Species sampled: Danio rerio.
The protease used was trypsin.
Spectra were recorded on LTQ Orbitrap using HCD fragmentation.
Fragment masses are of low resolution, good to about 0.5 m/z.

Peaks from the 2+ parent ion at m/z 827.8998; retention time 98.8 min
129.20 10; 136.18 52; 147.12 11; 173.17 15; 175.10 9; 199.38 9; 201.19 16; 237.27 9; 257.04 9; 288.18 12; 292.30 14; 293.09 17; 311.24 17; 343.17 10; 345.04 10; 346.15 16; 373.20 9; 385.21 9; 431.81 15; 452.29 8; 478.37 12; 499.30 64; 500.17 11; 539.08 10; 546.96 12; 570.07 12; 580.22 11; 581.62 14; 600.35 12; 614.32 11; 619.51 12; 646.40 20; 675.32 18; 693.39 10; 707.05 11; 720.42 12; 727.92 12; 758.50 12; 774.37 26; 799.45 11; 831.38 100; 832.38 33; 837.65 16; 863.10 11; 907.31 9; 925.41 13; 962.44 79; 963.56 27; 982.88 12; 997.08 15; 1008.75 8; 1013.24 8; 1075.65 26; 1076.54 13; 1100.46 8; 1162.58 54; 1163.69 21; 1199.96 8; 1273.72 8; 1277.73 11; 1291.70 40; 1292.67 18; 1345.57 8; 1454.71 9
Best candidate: EAYESLMGQFPNLR [99%]
Modifications: none
Formula: C73H111N19O23S
Backbone bonds with an ion: 11 of 13
Protein match: Structural maintenance of chromosomes protein (smc2, B8A5K9)
Position in protein: 494-507
Organism: Danio rerio
Residues whose order the peaks leave open: E1-A2, P11-N12
Assigned peaks:
imm(Y) 136.18
a2 173.17
y1 175.10
b2 201.19
y2 288.18
b3-H2O 346.15
y3-NH3 385.21
y4 499.30
y4 M+1 500.17
b5 580.22
y5 646.40
b6-H2O 675.32
b6 693.39
y12++ 727.92
y6 774.37
y7 831.38
y7 M+1 832.38
y8 962.44
y8 M+1 963.56
y9 1075.65
y9 M+1 1076.54
y10 1162.58
y10 M+1 1163.69
y11-H2O 1273.72
y11 1291.70
y11 M+1 1292.67
y12 1454.71